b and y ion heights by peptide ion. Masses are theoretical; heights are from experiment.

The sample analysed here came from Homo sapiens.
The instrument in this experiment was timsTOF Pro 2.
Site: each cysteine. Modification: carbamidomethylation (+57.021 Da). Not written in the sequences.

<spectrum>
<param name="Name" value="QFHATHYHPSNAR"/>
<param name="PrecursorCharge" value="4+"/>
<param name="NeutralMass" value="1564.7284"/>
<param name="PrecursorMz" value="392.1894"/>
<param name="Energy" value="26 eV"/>
<mzs>1082.51 981.46 844.41 722.34 696.32 681.34 577.28 544.28 491.24 484.23 447.23 413.19 360.20</mzs>
<intensities>4 16 23 27 17 100 19 93 60 22 87 36 40</intensities>
<ion>"y9" "y8" "y7" "b6" "b12^2+" "y6" "y10^2+" "y5" "y8^2+" "b4" "y4" "b3" "y3"</ion>
</spectrum>

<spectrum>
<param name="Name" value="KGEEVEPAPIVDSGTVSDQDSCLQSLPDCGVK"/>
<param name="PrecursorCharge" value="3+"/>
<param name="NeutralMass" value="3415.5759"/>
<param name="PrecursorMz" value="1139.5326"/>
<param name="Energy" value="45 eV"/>
<mzs>1373.14 1371.64 1363.63 1276.60 1271.58 1240.57 1207.56 1151.01 1149.61 1134.49 1116.57 1050.55 1027.48 1003.49 904.89 875.43 840.41 788.40 769.37 675.31 672.32 638.80 543.28 463.23 303.20</mzs>
<intensities>81 83 53 37 59 6 58 67 30 47 47 46 45 35 46 53 20 56 30 100 62 69 26 77 6</intensities>
<ion>"y26^2+" "b26^2+" "y12" "y11" "b24^2+" "y23^2+" "b23^2+" "b22^2+" "b11" "y21^2+" "y10" "b10" "b20^2+" "y9" "y16^2+" "y8" "b8" "y7" "b7" "y6" "b6" "y11^2+" "b5" "y4" "y3"</ion>
</spectrum>

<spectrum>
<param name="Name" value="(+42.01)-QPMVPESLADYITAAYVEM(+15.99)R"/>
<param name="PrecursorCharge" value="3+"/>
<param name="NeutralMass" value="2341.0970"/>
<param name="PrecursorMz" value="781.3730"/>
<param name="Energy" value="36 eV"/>
<mzs>1086.52 1037.99 972.47 874.41 724.33 550.27 357.17</mzs>
<intensities>35 41 22 23 54 37 100</intensities>
<ion>"y19^2+" "y18^2+" "y17^2+" "y15^2+" "b6" "y4" "y5^2+"</ion>
</spectrum>

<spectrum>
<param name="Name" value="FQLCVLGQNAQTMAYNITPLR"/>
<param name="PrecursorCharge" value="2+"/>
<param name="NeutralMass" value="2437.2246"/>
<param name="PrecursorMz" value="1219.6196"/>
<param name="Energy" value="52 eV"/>
<mzs>1307.68 1131.56 1078.57 1060.52 947.53 818.42 761.40 713.43 648.32 599.39 549.25 486.30 389.22 385.26</mzs>
<intensities>36 69 53 22 85 49 65 100 86 55 34 64 62 49</intensities>
<ion>"y11" "b10" "y9" "b9" "y8" "b7" "b6" "y6" "b5" "y5" "b4" "y4" "b3" "y3"</ion>
</spectrum>

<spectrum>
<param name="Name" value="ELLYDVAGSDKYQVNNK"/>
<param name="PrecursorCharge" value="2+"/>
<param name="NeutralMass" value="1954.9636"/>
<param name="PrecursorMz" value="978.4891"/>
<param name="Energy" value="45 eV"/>
<mzs>1437.70 1223.60 1152.56 893.48 733.38 634.31 375.20 356.22</mzs>
<intensities>46 44 50 47 60 68 47 100</intensities>
<ion>"y13" "y11" "y10" "y7" "b6" "b5" "y3" "b3"</ion>
</spectrum>

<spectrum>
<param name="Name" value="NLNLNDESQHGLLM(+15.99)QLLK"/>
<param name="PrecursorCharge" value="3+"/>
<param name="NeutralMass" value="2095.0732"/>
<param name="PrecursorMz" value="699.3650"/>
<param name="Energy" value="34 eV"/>
<mzs>934.98 877.96 821.42 761.46 501.34 455.26</mzs>
<intensities>77 68 100 43 89 73</intensities>
<ion>"y16^2+" "y15^2+" "y14^2+" "y6" "y4" "b4"</ion>
</spectrum>

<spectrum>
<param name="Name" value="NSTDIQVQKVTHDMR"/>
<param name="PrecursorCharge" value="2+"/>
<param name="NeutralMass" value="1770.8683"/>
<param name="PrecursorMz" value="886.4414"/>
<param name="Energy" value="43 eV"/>
<mzs>886.46 886.43 758.36 659.29 303.13</mzs>
<intensities>19 100 23 17 39</intensities>
<ion>"y7" "b8" "y6" "y5" "b3"</ion>
</spectrum>

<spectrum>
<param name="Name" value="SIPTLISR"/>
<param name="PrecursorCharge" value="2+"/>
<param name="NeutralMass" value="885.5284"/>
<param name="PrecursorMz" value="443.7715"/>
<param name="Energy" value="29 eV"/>
<mzs>686.42 589.37 488.32 375.24 262.15</mzs>
<intensities>100 73 36 21 22</intensities>
<ion>"y6" "y5" "y4" "y3" "y2"</ion>
</spectrum>

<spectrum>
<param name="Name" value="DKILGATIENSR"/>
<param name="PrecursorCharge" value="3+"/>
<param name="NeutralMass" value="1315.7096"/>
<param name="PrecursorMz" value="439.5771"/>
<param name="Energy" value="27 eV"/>
<mzs>847.43 812.49 719.37 699.40 618.32 598.36 527.32 505.24 376.19 357.21 350.21</mzs>
<intensities>16 38 33 26 53 45 100 96 85 44 69</intensities>
<ion>"y8" "b8" "y6" "b7" "y5" "b6" "b5" "y4" "y3" "b3" "b7^2+"</ion>
</spectrum>